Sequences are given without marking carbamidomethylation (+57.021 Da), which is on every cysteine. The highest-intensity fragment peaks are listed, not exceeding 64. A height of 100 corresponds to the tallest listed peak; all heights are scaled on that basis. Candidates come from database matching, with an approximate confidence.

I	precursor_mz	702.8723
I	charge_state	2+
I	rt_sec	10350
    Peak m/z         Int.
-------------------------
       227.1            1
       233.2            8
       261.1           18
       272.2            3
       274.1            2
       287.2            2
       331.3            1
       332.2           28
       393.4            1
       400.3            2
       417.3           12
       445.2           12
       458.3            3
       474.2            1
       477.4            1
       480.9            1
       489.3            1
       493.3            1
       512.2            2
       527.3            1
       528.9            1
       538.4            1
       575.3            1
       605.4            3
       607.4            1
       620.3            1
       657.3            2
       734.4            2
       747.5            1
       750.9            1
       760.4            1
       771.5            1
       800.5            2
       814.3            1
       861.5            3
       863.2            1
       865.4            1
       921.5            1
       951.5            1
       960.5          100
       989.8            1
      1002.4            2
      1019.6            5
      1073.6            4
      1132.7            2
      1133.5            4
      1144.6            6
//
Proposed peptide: LFAIPEEFWPR (0.99)
Modified residues: none | Formula: C70H97N15O16 | Monoisotopic mass: 1403.7238 Da | Share of listed intensity explained: 79% | Observed mass: 1403.730 Da | Stretches of unproven order: L1-F2, P5-E7, P10-R11
Assignments: 272.2 y2, 458.3 y3, 605.4 y4, 960.5 y7, 1073.6 y8, 1144.6 y9, 261.1 b2, 332.2 b3, 445.2 b4, 800.5 b7, 1133.5 b9, 233.2 a2, 417.3 a4

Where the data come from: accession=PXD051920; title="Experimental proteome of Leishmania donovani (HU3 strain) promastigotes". Sample organism: Leishmania donovani. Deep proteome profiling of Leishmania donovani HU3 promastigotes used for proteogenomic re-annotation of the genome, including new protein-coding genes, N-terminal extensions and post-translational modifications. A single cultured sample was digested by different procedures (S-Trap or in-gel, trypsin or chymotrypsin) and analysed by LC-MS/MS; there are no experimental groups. Experimental condition: strain: HU3; material: promastigote cells; time: mid-logarithmic growth phase; medium: RPMI with 10% fetal bovine serum and hemin. The proteins were cleaved with trypsin. Which instrument? LTQ Orbitrap Velos. Fragment masses are of low resolution, good to about 0.5 m/z.